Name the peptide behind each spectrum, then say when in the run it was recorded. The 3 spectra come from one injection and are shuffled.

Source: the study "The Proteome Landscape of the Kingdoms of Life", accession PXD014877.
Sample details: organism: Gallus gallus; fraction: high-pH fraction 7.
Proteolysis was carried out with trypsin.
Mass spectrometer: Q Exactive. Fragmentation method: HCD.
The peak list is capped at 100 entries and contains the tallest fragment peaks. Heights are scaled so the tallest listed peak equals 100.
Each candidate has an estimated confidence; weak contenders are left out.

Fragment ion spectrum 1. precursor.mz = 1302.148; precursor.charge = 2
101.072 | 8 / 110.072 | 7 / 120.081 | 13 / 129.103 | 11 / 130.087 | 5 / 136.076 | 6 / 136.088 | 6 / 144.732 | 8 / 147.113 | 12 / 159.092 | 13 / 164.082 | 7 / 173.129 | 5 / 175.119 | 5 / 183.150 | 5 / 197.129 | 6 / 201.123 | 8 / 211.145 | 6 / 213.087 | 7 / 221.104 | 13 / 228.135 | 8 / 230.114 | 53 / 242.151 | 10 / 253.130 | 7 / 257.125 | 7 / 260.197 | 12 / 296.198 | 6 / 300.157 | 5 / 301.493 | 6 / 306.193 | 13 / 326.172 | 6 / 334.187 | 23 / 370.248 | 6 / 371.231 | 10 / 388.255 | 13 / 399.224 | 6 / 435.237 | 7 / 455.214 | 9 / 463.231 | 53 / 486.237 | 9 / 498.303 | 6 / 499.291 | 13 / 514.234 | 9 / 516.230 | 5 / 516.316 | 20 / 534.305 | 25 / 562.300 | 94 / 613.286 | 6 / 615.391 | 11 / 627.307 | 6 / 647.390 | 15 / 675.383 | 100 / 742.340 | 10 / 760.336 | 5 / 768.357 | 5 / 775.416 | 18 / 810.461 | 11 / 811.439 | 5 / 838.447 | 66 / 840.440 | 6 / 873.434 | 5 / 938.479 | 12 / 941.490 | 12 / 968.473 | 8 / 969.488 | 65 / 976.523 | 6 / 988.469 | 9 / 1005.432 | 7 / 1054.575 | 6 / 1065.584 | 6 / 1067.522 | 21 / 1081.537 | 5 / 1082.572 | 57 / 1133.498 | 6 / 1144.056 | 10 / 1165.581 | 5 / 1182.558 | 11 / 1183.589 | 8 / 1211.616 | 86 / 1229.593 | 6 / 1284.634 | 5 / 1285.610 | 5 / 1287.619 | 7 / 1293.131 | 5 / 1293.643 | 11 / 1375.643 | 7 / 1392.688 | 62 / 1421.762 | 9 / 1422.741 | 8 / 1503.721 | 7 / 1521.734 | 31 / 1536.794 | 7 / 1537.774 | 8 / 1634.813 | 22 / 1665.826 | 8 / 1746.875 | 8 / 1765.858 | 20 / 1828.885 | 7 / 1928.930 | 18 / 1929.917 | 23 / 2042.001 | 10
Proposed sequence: (+26.02)-HGLEVIYMIEPIDEYC(+57.02)VQQLK (0.85)
Annotated peaks: {"101.072": "imm Q", "110.072": "imm H", "129.103": "y1-H2O", "130.087": "y1-NH3", "136.076": "imm Y", "136.088": "a1", "147.113": "y1", "164.082": "b1", "183.150": "internal-PI-CO", "211.145": "internal-PI", "221.104": "b2", "228.135": "internal-VQ", "242.151": "internal-QL", "257.125": "internal-QQ", "260.197": "y2", "300.157": "internal-GLE", "306.193": "a3", "326.172": "internal-PID", "334.187": "b3", "370.248": "y3-H2O", "371.231": "y3-NH3", "388.255": "y3", "399.224": "internal-GLEV", "435.237": "a4", "455.214": "internal-EPID", "463.231": "b4", "498.303": "y4-H2O", "499.291": "y4-NH3", "516.316": "y4", "534.305": "a5", "562.300": "b5", "647.390": "a6", "675.383": "b6", "775.416": "y6", "838.447": "b7", "938.479": "y7", "941.490": "a8", "969.488": "b8", "1054.575": "a9", "1067.522": "y8", "1082.572": "b9", "1182.558": "y9", "1183.589": "y19-NH3^2+", "1211.616": "b10", "1293.643": "parent-NH3^2+", "1392.688": "y11", "1421.762": "b12", "1503.721": "y12-H2O", "1521.734": "y12", "1536.794": "b13", "1634.813": "y13", "1665.826": "b14", "1765.858": "y14", "1828.885": "b15", "1928.930": "y15", "1929.917": "y15 13C", "2042.001": "y16"}
Elution time: 174.7 minutes

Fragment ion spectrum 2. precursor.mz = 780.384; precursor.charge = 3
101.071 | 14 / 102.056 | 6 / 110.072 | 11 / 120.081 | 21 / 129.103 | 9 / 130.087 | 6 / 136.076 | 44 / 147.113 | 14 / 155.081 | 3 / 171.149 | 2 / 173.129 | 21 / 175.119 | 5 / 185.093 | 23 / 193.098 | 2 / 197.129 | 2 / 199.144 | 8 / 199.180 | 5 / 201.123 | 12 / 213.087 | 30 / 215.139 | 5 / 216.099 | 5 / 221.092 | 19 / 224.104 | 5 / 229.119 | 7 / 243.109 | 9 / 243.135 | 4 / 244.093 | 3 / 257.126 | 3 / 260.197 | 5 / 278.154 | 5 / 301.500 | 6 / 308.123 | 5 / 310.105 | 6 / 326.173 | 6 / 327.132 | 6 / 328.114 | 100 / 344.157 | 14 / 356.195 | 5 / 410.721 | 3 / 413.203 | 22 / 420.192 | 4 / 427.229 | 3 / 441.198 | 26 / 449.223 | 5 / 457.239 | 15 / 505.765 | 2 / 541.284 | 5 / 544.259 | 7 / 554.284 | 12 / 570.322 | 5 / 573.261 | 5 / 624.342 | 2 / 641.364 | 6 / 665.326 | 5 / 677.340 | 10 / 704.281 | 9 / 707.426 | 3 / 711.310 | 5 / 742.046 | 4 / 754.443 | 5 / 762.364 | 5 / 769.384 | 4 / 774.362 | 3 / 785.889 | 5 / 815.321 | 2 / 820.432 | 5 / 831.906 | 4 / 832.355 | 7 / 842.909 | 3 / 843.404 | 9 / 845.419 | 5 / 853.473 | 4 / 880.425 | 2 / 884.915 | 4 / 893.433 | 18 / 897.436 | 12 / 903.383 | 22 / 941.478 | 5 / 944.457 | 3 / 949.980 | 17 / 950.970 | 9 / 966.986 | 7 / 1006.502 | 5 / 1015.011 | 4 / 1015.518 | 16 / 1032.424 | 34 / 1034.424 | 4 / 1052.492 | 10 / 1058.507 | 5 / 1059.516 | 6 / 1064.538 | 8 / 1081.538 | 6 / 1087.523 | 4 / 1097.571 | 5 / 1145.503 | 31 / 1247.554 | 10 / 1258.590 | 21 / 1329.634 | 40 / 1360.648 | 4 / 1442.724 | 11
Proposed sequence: DPDIITNQIALLEAQC(+57.02)HEMK (0.99)
Annotated peaks: {"101.071": "imm Q", "102.056": "imm E", "110.072": "imm H", "129.103": "y1-H2O", "130.087": "y1-NH3", "147.113": "y1", "185.093": "a2", "197.129": "internal-IT-H2O", "201.123": "internal-DI-CO", "213.087": "b2", "215.139": "internal-IT", "216.099": "internal-TN", "229.119": "internal-DI", "243.109": "internal-NQ", "243.135": "internal-LE", "278.154": "y2", "310.105": "b3-H2O", "326.173": "internal-PDI", "328.114": "b3", "344.157": "internal-TNQ", "356.195": "internal-NQI", "413.203": "a4", "427.229": "internal-NQIA", "441.198": "b4", "457.239": "internal-ITNQ", "544.259": "y4", "554.284": "b5", "573.261": "y9^2+", "665.326": "y11^2+", "704.281": "y5", "742.046": "y19^3+", "769.384": "b7", "785.889": "y13^2+", "815.321": "y6-NH3", "832.355": "y6", "842.909": "y14^2+", "884.915": "y15-NH3^2+", "893.433": "y15^2+", "897.436": "b8", "903.383": "y7", "941.478": "y16-NH3^2+", "949.980": "y16^2+", "966.986": "b17^2+", "1006.502": "y17^2+", "1032.424": "y8", "1064.538": "b10-NH3", "1081.538": "b10", "1145.503": "y9", "1258.590": "y10", "1329.634": "y11", "1442.724": "y12"}
Elution time: 170.4 minutes

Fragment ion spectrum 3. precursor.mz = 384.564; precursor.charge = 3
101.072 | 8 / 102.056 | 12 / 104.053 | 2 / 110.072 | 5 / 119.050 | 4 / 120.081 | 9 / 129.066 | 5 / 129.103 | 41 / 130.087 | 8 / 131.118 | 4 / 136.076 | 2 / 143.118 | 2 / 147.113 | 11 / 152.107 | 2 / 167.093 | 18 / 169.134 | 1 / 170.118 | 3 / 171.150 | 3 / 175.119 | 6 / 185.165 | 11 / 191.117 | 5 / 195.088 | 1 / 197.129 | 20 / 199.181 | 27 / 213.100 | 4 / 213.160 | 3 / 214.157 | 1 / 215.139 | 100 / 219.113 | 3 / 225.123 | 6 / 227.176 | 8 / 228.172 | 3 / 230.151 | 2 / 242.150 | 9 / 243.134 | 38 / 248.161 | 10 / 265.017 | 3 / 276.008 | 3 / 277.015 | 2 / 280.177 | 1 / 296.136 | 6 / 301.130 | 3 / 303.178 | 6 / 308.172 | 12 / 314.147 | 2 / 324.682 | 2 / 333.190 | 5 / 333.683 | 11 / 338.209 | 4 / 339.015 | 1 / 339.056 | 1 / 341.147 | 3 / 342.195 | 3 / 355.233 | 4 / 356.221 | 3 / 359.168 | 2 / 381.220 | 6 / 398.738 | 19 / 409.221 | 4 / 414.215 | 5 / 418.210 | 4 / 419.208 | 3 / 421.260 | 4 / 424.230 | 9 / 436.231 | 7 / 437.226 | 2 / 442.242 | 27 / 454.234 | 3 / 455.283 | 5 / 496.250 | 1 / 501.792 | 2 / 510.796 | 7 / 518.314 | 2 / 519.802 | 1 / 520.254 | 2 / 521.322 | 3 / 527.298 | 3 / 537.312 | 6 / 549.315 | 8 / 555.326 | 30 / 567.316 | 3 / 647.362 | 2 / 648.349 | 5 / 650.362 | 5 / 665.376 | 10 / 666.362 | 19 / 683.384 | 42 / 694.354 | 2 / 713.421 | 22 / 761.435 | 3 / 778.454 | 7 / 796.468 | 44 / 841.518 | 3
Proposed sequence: LEILQIH(+57.02)TK (0.90)
Annotated peaks: {"101.072": "imm Q", "102.056": "imm E", "110.072": "imm H", "129.103": "y1-H2O", "130.087": "y1-NH3", "147.113": "y1", "199.181": "internal-IL-CO", "214.157": "internal-LQ-CO", "215.139": "a2", "225.123": "b2-H2O", "227.176": "internal-IL", "230.151": "y2-H2O", "242.150": "internal-LQ", "243.134": "b2", "248.161": "y2", "280.177": "internal-IH(+57.02)-CO", "296.136": "internal-H(+57.02)T", "308.172": "internal-IH(+57.02)", "333.190": "y5-H2O^2+", "333.683": "y5-NH3^2+", "338.209": "b3-H2O", "342.195": "y5^2+", "355.233": "internal-ILQ", "356.221": "b3", "398.738": "y6^2+", "409.221": "internal-IH(+57.02)T", "424.230": "y3-H2O", "436.231": "internal-QIH(+57.02)", "442.242": "y3", "455.283": "y7^2+", "510.796": "y8-H2O^2+", "519.802": "y8^2+", "537.312": "y4-H2O", "549.315": "internal-LQIH(+57.02)", "555.326": "y4", "665.376": "y5-H2O", "666.362": "y5-NH3", "683.384": "y5", "778.454": "y6-H2O", "796.468": "y6"}
Elution time: 98.3 minutes